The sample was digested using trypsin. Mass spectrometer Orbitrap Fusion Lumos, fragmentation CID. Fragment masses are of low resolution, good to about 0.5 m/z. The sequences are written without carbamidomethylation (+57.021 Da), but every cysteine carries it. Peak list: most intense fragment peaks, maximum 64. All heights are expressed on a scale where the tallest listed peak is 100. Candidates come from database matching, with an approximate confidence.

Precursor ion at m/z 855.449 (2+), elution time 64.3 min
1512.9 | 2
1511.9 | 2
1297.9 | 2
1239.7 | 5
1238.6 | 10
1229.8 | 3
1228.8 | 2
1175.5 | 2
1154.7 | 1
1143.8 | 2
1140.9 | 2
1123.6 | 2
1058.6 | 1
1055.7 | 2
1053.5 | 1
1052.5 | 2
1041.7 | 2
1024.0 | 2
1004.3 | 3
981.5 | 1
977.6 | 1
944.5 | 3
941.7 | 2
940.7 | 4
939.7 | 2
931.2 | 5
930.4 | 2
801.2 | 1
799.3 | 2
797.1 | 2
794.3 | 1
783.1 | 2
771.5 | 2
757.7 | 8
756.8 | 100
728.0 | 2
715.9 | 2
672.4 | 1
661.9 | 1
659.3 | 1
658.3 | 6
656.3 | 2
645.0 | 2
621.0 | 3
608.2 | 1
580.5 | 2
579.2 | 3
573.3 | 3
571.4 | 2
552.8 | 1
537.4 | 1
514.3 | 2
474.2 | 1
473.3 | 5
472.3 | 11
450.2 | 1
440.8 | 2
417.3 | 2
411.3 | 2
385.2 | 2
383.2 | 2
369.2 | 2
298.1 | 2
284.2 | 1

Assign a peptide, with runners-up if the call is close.
VVPGESSDPLAWSPLR
Assignment confidence: confident

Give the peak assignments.
385.2 is y3+, 472.3 is y4+, 658.3 is y5+, 939.7 is y8+, 1228.8 is y11+, 756.8 is y14++, 1052.5 is b11+, 1238.6 is b12+, 659.3 is y5+ isotope, 1053.5 is b11+ isotope, 1239.7 is b12+ isotope

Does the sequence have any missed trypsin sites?
None.

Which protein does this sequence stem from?
Tricorn protease homolog (L860_05175, A0A9X5LTN7), residues 796 to 811; number of other genes with the same peptide: 1.

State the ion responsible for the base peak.
The ion y14++ gives the peak at m/z 756.8; it corresponds to the last 14 residues (PGESSDPLAWSPLR), charge 2+.